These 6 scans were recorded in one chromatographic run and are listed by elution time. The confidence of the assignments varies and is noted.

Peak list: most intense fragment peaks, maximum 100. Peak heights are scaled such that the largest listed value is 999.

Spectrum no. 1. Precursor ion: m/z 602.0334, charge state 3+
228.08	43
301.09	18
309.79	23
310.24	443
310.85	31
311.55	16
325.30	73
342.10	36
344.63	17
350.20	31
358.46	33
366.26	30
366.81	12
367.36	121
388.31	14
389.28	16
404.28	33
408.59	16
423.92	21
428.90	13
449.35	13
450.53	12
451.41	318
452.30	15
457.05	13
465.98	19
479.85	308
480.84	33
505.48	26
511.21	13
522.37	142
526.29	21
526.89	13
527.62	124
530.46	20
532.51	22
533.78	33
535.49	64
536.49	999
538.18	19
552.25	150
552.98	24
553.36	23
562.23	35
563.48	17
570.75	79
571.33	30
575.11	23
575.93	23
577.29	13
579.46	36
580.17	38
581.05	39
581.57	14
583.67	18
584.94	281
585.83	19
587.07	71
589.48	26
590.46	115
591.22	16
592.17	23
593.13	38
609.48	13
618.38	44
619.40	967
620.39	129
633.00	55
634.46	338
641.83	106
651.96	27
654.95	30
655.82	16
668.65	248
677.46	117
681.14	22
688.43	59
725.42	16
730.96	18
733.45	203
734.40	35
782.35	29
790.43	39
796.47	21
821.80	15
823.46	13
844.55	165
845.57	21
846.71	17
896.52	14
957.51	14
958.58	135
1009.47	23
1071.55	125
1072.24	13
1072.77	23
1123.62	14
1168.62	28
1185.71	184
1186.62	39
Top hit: [+304.2071]-VTEPLNLNPAK[+304.2071] (99%)
Calculated monoisotopic mass: 1803.0751 Da | Measured neutral mass: 1803.078 Da | Peptide ends: one end was not made by the enzyme | Residues whose order the peaks leave open: T2-E3, P4-L5
Fragment annotation:
y3 2+ 310.24
y4 2+ 367.36
b1 404.28
y5 2+ 423.92
y1 451.41
y1 isotope 452.30
b6 2+ 479.85
y2 522.37
b7-H2O 2+ 527.62
b7 2+ 536.49
y3 619.40
y3 isotope 620.39
b3 634.46
b10-H2O 2+ 668.65
b10 2+ 677.46
y4 733.45
y4 isotope 734.40
b5 844.55
b5 isotope 845.57
b6 958.58
b7 1071.55
b8 1185.71
b8 isotope 1186.62

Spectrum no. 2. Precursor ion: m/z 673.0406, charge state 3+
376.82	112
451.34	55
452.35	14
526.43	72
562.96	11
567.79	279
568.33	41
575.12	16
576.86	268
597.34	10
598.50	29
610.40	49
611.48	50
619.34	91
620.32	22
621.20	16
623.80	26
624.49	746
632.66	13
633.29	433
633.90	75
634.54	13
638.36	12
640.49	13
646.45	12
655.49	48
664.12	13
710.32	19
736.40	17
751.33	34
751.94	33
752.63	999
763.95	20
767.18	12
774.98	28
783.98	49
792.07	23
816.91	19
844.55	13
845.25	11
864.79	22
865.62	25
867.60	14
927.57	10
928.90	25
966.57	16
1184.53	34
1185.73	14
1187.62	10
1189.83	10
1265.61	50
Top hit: [+304.2071]-GFHFEETLPGFK[+304.2071] (99%)
Calculated monoisotopic mass: 2016.0966 Da | Measured neutral mass: 2016.100 Da | Peptide ends: one end was not made by the enzyme | Residues whose order the peaks leave open: G1-E6
Fragment annotation:
y4 2+ 376.82
y1 451.34
y1 isotope 452.35
b6 2+ 526.43
b7-H2O 2+ 567.79
b7 2+ 576.86
y2 598.50
b8-H2O 2+ 624.49
b8 2+ 633.29
y3 655.49
y4 752.63
b11-H2O 2+ 774.98
b11 2+ 783.98
y5 865.62
b8 1265.61

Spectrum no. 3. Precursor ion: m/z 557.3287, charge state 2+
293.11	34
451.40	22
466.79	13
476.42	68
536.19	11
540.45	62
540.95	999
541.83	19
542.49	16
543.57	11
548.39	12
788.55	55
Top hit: [+304.2071]-LSSAGLVY (60%)
Measured neutral mass: 1112.643 Da
Fragment annotation:
y4 451.40

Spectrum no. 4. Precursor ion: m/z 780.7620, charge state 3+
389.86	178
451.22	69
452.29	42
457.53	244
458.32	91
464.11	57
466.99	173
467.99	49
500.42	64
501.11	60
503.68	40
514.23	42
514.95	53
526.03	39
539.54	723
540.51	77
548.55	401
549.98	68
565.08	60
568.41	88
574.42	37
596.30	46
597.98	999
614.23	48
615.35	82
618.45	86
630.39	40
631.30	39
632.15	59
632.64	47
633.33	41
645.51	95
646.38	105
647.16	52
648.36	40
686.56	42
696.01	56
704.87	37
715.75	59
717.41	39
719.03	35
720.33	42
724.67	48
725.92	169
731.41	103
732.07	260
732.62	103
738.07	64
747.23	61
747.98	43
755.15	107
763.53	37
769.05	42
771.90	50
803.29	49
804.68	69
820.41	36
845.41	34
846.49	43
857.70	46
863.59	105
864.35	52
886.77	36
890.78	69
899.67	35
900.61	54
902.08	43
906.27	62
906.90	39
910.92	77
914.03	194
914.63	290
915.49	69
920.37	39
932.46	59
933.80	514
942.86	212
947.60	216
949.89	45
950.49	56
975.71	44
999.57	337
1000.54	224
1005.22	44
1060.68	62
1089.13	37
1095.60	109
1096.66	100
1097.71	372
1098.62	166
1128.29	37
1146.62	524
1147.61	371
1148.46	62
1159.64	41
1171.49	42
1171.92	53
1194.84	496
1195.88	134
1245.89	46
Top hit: [+304.2071]-LAELNSYVPVTAYTGPLVE (99%)
Calculated monoisotopic mass: 2339.2585 Da | Measured neutral mass: 2339.264 Da | Peptide ends: one end was not made by the enzyme | Residues whose order the peaks leave open: L1-E3, N5-Y7, T11-Y13, P16-E19
Fragment annotation:
y4 457.53
b6 2+ or y9-H2O 2+ 466.99
b7 2+ 548.55
b8 2+ 597.98
y6 615.35
b3 618.45
b9 2+ 646.38
b4 731.41
b13 2+ 863.59
b14 2+ 914.03
b15-H2O 2+ 933.80
b15 2+ 942.86
y9 950.49
b7 1095.60
y11 1146.62
y11 isotope 1147.61
b8 1194.84
b8 isotope 1195.88
y12 1245.89

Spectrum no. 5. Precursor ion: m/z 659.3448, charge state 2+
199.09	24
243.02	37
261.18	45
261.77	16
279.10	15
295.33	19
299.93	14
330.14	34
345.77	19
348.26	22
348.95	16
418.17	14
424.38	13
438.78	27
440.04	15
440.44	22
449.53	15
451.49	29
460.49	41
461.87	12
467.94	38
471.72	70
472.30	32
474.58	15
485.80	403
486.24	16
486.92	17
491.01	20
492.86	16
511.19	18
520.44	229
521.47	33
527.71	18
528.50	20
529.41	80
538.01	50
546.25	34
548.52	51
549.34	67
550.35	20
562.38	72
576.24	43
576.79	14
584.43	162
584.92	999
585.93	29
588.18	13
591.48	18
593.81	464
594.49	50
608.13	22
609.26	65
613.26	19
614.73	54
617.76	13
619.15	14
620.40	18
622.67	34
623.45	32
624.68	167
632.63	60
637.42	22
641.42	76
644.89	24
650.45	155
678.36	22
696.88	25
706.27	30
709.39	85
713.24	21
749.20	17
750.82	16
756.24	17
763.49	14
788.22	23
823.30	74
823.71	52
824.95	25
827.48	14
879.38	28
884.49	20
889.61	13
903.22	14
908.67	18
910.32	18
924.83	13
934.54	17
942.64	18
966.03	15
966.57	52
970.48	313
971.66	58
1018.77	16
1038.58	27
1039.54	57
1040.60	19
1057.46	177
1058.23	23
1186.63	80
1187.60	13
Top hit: [+304.2071]-WAFNFSEL (99%)
Calculated monoisotopic mass: 1316.6726 Da | Measured neutral mass: 1316.675 Da | Peptide ends: one end was not made by the enzyme | Residues whose order the peaks leave open: W1-A2
Fragment annotation:
y2-H2O 243.02
y2 261.18
y3-H2O 330.14
y3 348.26
b2 562.38
y5 609.26
prec-H2O 2+ 650.45
b3 709.39
b4 823.30
b5 970.48
b5 isotope 971.66
b6-H2O 1039.54
b6-H2O isotope 1040.60
b6 1057.46
b7 1186.63
b7 isotope 1187.60

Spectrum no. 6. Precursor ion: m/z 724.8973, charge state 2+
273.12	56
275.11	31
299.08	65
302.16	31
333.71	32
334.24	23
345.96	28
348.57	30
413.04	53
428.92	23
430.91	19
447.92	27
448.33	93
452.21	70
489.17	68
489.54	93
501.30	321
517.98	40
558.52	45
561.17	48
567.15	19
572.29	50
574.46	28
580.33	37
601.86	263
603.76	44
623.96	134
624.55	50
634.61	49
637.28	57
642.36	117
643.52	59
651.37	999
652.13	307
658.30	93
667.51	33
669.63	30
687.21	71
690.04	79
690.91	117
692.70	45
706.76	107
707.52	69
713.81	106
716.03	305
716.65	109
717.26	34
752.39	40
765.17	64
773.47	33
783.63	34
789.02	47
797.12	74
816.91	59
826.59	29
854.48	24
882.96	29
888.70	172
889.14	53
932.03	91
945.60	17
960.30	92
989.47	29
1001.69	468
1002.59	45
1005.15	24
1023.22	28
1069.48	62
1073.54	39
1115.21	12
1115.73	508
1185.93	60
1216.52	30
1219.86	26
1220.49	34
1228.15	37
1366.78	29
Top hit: [+304.2071]-AIWNVINWE (99%)
Calculated monoisotopic mass: 1447.7784 Da | Measured neutral mass: 1447.780 Da | Peptide ends: one end was not made by the enzyme | Residues whose order the peaks leave open: W3-V5, W8-E9
Fragment annotation:
y2 334.24
y3 448.33
b2 489.54
y5-H2O 642.36
prec-H2O 2+ 716.03
b5 888.70
y7 960.30
b6 1001.69
b6 isotope 1002.59
y8 1073.54
b7 1115.73

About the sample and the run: The material is from Mus musculus. The enzyme used for digestion was trypsin. The fragmentation method was CID, and the measurements were made on Orbitrap Eclipse. Expect fragment mass errors of up to 0.5 m/z.